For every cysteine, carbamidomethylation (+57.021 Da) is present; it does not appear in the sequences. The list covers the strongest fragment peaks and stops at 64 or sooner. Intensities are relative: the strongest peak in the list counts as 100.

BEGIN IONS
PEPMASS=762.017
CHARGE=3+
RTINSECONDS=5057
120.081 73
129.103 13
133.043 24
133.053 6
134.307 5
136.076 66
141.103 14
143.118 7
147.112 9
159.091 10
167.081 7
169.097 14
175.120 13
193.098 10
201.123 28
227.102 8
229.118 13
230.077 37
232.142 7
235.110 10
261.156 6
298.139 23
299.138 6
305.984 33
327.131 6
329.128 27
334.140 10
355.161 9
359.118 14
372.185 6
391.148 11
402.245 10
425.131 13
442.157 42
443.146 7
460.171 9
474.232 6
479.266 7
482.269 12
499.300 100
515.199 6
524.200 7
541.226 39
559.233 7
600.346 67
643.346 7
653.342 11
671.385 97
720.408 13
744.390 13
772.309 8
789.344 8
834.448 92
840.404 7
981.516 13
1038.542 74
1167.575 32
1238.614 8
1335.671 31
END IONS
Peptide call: DNETVMVCPAEGFYATPGLGR (99%)
Mods: only the fixed ones | Formula: C98H150N26O33S2 | Matched intensity: 82% | Bonds covered: 17 of 20 | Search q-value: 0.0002 | Protein's organism: Clostridioides difficile | Order not fixed by the main ion series: D1-N2, M6-V7, G18-L19
Peak labels: 175.120 -> y1 +R | 232.142 -> y2 +G | 402.245 -> y4 +GL | 499.300 -> y5 +P | 600.346 -> y6 +T | 671.385 -> y7 +A | 834.448 -> y8 +Y | 981.516 -> y9 +F | 1038.542 -> y10 +G | 1167.575 -> y11 +E | 1238.614 -> y12 +A | 1335.671 -> y13 +P | 230.077 -> b2 +DN | 359.118 -> b3 +E | 460.171 -> b4 +T | 559.233 -> b5 +V | 789.344 -> b7 +MV | 482.269 -> y5-NH3 | 442.157 -> b4-H2O | 443.146 -> b4-NH3 | 541.226 -> b5-H2O | 772.309 -> b7-NH3 | 141.103 -> internal PA-CO | 169.097 -> internal PA | 201.123 -> internal TV | 235.110 -> internal YA | 298.139 -> internal PAE | 329.128 -> internal CPA | 334.140 -> internal EGF | 355.161 -> internal PAEG | 391.148 -> internal MVC | 120.081 -> Imm-F | 133.043 -> Imm-C(cam) | 136.076 -> Imm-Y

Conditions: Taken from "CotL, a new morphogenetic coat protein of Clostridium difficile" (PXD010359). The biological material was derived from Clostridioides difficile 630. Conditions of this sample: strain: 630; material: spores; extract: total spore proteins, urea 8 M. The peptides come from proteins digested with trypsin. Note that the data were acquired on Q Exactive HF with HCD fragmentation.